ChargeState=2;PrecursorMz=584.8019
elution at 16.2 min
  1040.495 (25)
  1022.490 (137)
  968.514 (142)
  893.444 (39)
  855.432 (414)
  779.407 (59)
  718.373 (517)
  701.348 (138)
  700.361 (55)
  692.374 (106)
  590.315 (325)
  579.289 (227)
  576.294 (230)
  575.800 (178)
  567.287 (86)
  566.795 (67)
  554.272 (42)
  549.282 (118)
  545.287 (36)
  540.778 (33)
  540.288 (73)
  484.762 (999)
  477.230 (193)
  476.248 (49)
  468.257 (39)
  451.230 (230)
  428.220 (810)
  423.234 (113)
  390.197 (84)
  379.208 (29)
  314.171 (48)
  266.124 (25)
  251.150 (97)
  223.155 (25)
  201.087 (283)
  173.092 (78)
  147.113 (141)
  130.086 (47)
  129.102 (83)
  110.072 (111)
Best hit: AELHQLSGGEK (99%)
Monoisotopic mass: 1167.5884 Da | Mass error: +0.7 ppm | Bond coverage: 9 of 10 | Order not fixed by the main ion series: none
Matched peaks: 147.113 is y1 | 390.197 is y4 | 477.230 is y5 | 590.315 is y6 | 718.373 is y7 | 855.432 is y8 | 428.220 is y8^2 | 968.514 is y9 | 484.762 is y9^2 | 549.282 is y10^2 | 201.087 is b2 | 314.171 is b3 | 451.230 is b4 | 579.289 is b5 | 692.374 is b6 | 779.407 is b7 | 893.444 is b9 | 1022.490 is b10 | 129.102 is y1-H2O | 130.086 is y1-NH3 | 700.361 is y7-H2O | 701.348 is y7-NH3 | 476.248 is y9-NH3^2 | 173.092 is a2 | 423.234 is a4 | 575.800 is parent-H2O^2 | 576.294 is parent-NH3^2 | 223.155 is int LH-CO | 251.150 is int LH | 266.124 is int HQ | 379.208 is int LHQ | 110.072 is immonium H

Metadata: Experimental condition: run type: standard. The experiment used HCD for fragmentation. The peptides are synthetic standards.